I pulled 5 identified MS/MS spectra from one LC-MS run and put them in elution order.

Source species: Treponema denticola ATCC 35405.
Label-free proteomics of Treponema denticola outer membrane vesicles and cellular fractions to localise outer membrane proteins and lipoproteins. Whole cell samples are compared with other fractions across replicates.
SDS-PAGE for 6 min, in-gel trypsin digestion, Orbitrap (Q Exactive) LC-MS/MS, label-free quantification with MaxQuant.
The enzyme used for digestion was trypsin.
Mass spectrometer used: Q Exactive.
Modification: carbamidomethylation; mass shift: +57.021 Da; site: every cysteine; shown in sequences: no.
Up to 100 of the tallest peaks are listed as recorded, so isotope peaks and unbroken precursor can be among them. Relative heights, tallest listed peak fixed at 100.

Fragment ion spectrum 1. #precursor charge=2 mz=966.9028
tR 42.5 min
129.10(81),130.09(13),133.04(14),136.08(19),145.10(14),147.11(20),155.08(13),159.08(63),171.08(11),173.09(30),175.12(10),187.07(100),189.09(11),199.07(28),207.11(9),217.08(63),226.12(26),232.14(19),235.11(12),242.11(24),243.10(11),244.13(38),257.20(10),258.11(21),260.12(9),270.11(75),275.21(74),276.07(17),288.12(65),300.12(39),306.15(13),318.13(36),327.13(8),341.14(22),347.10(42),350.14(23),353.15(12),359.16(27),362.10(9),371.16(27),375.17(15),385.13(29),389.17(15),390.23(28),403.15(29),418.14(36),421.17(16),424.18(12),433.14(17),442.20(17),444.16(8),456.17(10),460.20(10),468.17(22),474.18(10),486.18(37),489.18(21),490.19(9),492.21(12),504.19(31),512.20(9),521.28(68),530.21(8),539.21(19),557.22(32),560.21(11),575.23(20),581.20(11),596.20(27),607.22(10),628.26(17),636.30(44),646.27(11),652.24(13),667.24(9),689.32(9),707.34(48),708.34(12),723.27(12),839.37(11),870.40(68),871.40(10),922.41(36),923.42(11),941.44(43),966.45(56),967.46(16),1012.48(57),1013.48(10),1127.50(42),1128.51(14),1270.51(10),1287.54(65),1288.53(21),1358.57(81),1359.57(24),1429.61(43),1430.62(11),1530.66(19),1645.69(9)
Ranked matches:
#1 DATDTAACDAAYADMDKK, 99%
Mods: only the fixed ones | Monoisotopic mass: 1931.7877 Da | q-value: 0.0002 | Organism: Treponema denticola
Peaks accounted for:
y1: 147.11
y2: 275.21
y3: 390.23
y4: 521.28
y5: 636.30
y6: 707.34
y7: 870.40
y8: 941.44
y9: 1012.48
y10: 1127.50
y11: 1287.54
y12: 1358.57
y13: 1429.61
y14: 1530.66
y15: 1645.69
b2: 187.07
b3: 288.12
b4: 403.15
b5: 504.19
b6: 575.23
b7: 646.27
y1-H2O: 129.10
y1-NH3: 130.09
y2-H2O: 257.20
y6-H2O: 689.32
y11-NH3: 1270.51
b3-H2O: 270.11
b4-H2O: 385.13
b5-H2O: 486.18
b6-H2O: 557.22
b7-H2O: 628.26
a2: 159.08
a3: 260.12
internal AT-CO: 145.10
internal AT-H2O: 155.08
internal AT: 173.09
internal TD-CO: 189.09
internal TD-H2O: 199.07
internal AY-CO: 207.11
internal TD: 217.08
internal AY: 235.11
internal DK: 244.13
internal DAA: 258.11
internal CD: 276.07
internal TDT-H2O: 300.12
internal AAY: 306.15
internal TDT: 318.13
internal ACD: 347.10
internal YAD: 350.14
internal DTAA: 359.16
internal DMD: 362.10
internal MDK: 375.17
internal ATDT: 389.17
internal AACD: 418.14
internal DAAY: 421.17
internal ADMD: 433.14
imm(C(cam)): 133.04
imm(Y): 136.08
y6 iso1: 708.34
y7 iso1: 871.40
y9 iso1: 1013.48
y10 iso1: 1128.51
y11 iso1: 1288.53
y12 iso1: 1359.57
y13 iso1: 1430.62

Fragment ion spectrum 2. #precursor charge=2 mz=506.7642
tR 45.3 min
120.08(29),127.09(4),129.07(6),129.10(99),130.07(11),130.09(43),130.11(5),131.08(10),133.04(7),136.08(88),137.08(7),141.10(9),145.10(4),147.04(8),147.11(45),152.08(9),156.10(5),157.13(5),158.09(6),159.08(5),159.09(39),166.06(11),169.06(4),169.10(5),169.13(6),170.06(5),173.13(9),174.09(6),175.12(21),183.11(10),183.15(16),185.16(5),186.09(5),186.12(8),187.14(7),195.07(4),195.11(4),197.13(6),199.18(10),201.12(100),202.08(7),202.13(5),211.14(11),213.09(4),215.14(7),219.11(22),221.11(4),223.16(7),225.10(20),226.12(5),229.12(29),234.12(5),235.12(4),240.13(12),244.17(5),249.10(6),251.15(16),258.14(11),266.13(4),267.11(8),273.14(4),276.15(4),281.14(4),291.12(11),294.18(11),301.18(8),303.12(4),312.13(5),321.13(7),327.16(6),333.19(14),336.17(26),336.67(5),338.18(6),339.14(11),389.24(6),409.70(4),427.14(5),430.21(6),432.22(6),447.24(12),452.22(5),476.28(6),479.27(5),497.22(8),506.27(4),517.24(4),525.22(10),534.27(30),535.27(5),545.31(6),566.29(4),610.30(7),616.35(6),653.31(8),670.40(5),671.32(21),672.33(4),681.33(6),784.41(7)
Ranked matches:
#1 DLIHSNWK, 99%
Mods: none | Monoisotopic mass: 1011.5138 Da | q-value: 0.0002 | Organism: Treponema denticola
Peaks accounted for:
y1: 147.11
y2: 333.19
y3: 447.24
y4: 534.27
y5: 671.32
y5 2+: 336.17
y6: 784.41
b2: 229.12
b4 2+: 240.13
b5: 566.29
y1-H2O: 129.10
y1-NH3: 130.09
y3-NH3: 430.21
y4-NH3: 517.24
y5-H2O: 653.31
y5-H2O 2+: 327.16
a2: 201.12
internal HSN-H2O: 321.13
internal IHS: 338.18
internal HSN: 339.14
internal IHSN: 452.22
internal HSNW: 525.22
imm(W): 159.09
y1-H2O iso1: 130.11
a2 iso1: 202.13
y5 2+ iso1: 336.67
y4 iso1: 535.27
y5 iso1: 672.33

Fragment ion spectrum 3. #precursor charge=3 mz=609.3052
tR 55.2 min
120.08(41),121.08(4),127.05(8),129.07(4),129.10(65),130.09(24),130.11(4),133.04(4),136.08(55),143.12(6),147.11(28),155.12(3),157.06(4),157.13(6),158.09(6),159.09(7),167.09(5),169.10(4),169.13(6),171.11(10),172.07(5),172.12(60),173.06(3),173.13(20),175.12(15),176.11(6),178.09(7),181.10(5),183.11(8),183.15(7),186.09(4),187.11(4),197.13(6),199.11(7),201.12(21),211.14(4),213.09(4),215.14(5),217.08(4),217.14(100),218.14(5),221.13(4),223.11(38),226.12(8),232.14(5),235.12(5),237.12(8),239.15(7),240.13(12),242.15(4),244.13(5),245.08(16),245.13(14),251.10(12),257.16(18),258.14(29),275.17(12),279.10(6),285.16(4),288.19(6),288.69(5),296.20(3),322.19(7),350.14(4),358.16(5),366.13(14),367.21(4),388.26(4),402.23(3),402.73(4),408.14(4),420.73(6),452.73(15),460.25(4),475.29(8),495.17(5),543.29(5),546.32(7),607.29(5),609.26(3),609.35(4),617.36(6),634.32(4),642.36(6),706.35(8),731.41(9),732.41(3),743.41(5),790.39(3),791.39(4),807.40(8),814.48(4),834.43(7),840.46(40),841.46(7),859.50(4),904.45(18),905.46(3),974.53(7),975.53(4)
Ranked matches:
#1 MLSYDELDKNAASIQK, 99%
Mods: none | Monoisotopic mass: 1824.8928 Da | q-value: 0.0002 | Organism: Treponema denticola
Peaks accounted for:
y1: 147.11
y2: 275.17
y3: 388.26
y4: 475.29
y5: 546.32
y6: 617.36
y7: 731.41
y8: 859.50
y9: 974.53
y14 2+: 791.39
b2: 245.13
y1-H2O: 129.10
y1-NH3: 130.09
y2-H2O: 257.16
y2-NH3: 258.14
a2: 217.14
internal DEL: 358.16
internal SYD: 366.13
internal YDE: 408.14
internal SYDE: 495.17
imm(Y): 136.08
y1-H2O iso1: 130.11
a2 iso1: 218.14
y7 iso1: 732.41
y9 iso1: 975.53

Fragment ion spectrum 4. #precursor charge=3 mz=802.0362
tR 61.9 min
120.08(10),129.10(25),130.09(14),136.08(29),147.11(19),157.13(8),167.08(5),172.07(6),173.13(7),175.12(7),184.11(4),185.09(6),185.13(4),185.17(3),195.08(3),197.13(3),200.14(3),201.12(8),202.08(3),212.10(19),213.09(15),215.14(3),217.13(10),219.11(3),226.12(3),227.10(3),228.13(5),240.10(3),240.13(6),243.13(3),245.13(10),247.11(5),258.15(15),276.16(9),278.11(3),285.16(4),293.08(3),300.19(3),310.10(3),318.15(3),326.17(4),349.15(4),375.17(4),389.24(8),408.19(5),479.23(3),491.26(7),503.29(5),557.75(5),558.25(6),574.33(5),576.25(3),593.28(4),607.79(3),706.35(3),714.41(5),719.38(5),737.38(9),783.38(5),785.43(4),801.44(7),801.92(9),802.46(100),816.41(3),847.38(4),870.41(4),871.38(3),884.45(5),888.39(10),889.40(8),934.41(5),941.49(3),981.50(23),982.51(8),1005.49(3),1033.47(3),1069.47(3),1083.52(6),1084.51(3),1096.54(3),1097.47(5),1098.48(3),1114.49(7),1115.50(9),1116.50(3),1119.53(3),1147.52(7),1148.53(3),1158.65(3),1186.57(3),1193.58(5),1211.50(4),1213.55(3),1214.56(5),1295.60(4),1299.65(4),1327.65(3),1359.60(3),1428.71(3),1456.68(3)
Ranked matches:
#1 ALM(+15.99)RPM(+15.99)DSYNPDPFYANLEK, 99%
Mods: oxidation on M3 and oxidation on M6 | Monoisotopic mass: 2403.0875 Da | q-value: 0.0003 | Organism: Treponema denticola
Peaks accounted for:
y1: 147.11
y2: 276.16
y3: 389.24
y6: 737.38
y7: 884.45
y8: 981.50
y8 2+: 491.26
y9: 1096.54
y10: 1193.58
b2: 185.13
b7: 847.38
b8: 934.41
b9: 1097.47
y1-H2O: 129.10
y1-NH3: 130.09
y2-H2O: 258.15
b7-CH4SO: 783.38
b8-CH4SO: 870.41
b9-CH4SO: 1033.47
b10-CH4SO: 1147.52
b12-CH4SO: 1359.60
a2: 157.13
a9: 1069.47
internal YAN: 349.15
internal YNP: 375.17
internal PFY: 408.19
internal PFYAN: 593.28
internal PFYANL: 706.35
imm(F): 120.08
imm(Y): 136.08
y8 iso1: 982.51
b9 iso1: 1098.48
b10-CH4SO iso1: 1148.53

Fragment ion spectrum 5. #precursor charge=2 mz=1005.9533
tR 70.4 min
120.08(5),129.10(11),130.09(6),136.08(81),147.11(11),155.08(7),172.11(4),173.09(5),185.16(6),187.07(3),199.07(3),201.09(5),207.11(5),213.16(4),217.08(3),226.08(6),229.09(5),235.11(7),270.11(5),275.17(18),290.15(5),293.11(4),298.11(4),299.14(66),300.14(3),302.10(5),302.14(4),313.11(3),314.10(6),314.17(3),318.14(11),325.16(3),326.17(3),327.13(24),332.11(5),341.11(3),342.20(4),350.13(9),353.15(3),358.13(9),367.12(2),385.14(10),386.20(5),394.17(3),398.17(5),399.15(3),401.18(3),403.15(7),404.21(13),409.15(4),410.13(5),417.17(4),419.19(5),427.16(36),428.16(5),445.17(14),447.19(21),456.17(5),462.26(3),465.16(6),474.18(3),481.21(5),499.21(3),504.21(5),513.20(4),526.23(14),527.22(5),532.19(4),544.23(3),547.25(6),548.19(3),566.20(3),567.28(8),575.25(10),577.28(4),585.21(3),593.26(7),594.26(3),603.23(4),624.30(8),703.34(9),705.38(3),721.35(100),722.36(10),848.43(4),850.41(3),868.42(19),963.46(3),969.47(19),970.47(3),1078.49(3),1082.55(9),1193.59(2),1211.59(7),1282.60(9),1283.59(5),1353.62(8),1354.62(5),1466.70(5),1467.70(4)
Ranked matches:
#1 YYADDTAEITFPGYEGAK, 99%
Mods: none | Monoisotopic mass: 2009.8895 Da | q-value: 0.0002 | Organism: Treponema denticola
Peaks accounted for:
y1: 147.11
y3: 275.17
y4: 404.21
y5: 567.28
y6: 624.30
y7: 721.35
y8: 868.42
y9: 969.47
y10: 1082.55
y11: 1211.59
b2: 327.13
b3: 398.17
b4: 513.20
y1-H2O: 129.10
y1-NH3: 130.09
y4-H2O: 386.20
y7-H2O: 703.34
y8-H2O: 850.41
y11-H2O: 1193.59
a2: 299.14
internal PG: 155.08
internal TA: 173.09
internal AD: 187.07
internal DT-H2O: 199.07
internal AE: 201.09
internal YA-CO: 207.11
internal DT: 217.08
internal YA: 235.11
internal YE: 293.11
internal ADD: 302.10
internal TAE: 302.14
internal DDT-H2O: 314.10
internal AEI: 314.17
internal PGY: 318.14
internal DDT: 332.11
internal YAD: 350.13
internal ADDT: 403.15
internal PGYE: 447.19
internal PGYEG: 504.21
internal PGYEGA: 575.25
imm(F): 120.08
imm(Y): 136.08
a2 iso1: 300.14
y7 iso1: 722.36
y9 iso1: 970.47